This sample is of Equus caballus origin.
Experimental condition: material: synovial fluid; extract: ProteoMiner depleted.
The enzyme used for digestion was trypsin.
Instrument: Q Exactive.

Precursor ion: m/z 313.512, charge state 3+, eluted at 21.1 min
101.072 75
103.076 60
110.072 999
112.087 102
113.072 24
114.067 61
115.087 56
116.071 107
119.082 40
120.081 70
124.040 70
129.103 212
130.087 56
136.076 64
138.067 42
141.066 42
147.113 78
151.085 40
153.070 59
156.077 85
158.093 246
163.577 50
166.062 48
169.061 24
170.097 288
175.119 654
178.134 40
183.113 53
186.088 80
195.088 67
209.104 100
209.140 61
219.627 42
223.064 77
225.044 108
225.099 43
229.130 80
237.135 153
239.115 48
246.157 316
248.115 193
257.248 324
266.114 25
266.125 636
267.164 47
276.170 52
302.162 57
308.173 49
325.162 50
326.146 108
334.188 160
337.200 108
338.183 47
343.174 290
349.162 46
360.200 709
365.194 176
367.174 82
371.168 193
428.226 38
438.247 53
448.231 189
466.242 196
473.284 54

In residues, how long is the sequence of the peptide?
It has 9 residues.

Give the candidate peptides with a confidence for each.
GAHVTINAR, very high

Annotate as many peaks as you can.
[(175.119, "y1+"), (246.157, "y2+"), (360.200, "y3+"), (473.284, "y4+"), (266.125, "b3+"), (365.194, "b4+"), (466.242, "b5+"), (158.093, "y1-NH3+"), (229.130, "y2-NH3+"), (343.174, "y3-NH3+"), (248.115, "b3-H2O+"), (448.231, "b5-H2O+"), (338.183, "b7-H2O++"), (101.072, "a2+"), (337.200, "a4+"), (438.247, "a5+"), (186.088, "internal NA"), (209.104, "internal AH"), (209.140, "internal HV-CO"), (237.135, "internal HV"), (308.173, "internal AHV"), (110.072, "H immonium"), (112.087, "R-NH3 immonium")]

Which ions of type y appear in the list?
y1, y2, y3 and y4.